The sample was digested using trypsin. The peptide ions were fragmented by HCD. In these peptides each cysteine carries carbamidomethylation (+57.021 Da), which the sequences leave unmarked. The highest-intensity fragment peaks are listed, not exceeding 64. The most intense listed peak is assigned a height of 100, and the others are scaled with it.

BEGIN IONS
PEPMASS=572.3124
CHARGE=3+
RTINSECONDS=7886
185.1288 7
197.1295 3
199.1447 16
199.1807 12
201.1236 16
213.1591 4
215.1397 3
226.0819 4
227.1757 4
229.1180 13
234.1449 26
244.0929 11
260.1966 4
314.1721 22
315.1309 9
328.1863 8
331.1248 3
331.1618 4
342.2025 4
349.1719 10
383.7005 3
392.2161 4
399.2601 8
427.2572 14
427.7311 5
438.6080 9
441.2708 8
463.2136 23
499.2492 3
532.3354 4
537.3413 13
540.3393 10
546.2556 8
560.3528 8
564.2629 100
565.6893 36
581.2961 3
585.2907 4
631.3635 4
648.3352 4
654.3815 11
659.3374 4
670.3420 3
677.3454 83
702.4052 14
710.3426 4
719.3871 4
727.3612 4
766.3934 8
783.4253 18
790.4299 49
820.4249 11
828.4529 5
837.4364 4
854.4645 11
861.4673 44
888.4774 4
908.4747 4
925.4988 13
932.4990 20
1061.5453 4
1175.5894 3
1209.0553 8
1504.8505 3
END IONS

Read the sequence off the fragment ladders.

Precursor neutral mass is 1713.915 Da (m/z 572.3124, charge state 3+).

Stepping through the y ions from the C-terminus, beginning from water plus a proton (19.018):
y2 234.1449: +215.1271 = a gap that could be K + S
y3 349.1719: +115.0270 = D
y4 463.2136: +114.0417 = N
y5 564.2629: +101.0493 = T
y6 677.3454: +113.0825 = L/I
y7 790.4299: +113.0845 = L/I
y8 861.4673: +71.0374 = A
y9 932.4990: +71.0317 = A
y10 1061.5453: +129.0463 = possibly E
y11 1175.5894: +114.0441 = N
End of the y ladder to MH+: 539.33 = a gap that this step does not resolve

The b series is read from the N-terminus and starts from a proton (1.007):
b2 199.1447: +198.1374 = possibly V + V
b3 314.1721: +115.0274 = D
b4 427.2572: +113.0851 = L/I
b5 540.3393: +113.0821 = L/I
b6 654.3815: +114.0422 = N
b7 783.4253: +129.0438 = possibly E
b8 854.4645: +71.0392 = A
b9 925.4988: +71.0343 = A

Sequence with mass gaps: [gap 198.1374]DLLN[gap 129.0438]AALLTND[gap 215.1271]. L is written for L/I.

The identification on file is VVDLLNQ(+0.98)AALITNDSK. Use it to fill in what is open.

The gap of 198.1374 is VV, calculated 198.137.
The gap of 129.0438 is Q(+0.98), calculated 129.043.
The gap of 215.1271 is SK, calculated 215.127.
Its calculated mass is 1713.915 Da, and the precursor gives 1713.915.

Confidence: probable
Interpreted peaks: 234.1449: y2, 349.1719: y3, 463.2136: y4, 564.2629: y5, 677.3454: y6, 790.4299: y7, 861.4673: y8, 932.4990: y9, 1061.5453: y10, 1175.5894: y11, 199.1447: b2, 314.1721: b3, 427.2572: b4, 540.3393: b5, 654.3815: b6, 783.4253: b7, 854.4645: b8, 925.4988: b9, 331.1618: y3-H2O, 546.2556: y5-H2O, 659.3374: y6-H2O, 766.3934: b7-NH3, 837.4364: b8-NH3, 908.4747: b9-NH3, 399.2601: a4, 185.1288: int AL, 197.1295: int IT-H2O, 199.1807: int LL-CO, 201.1236: int DL-CO, 215.1397: int IT, 227.1757: int LL, 229.1180: int DL, 244.0929: int NQ(+0.98), 315.1309: int NQ(+0.98)A, 328.1863: int VDL, 331.1248: int TND, 342.2025: int DLL, 441.2708: int VDLL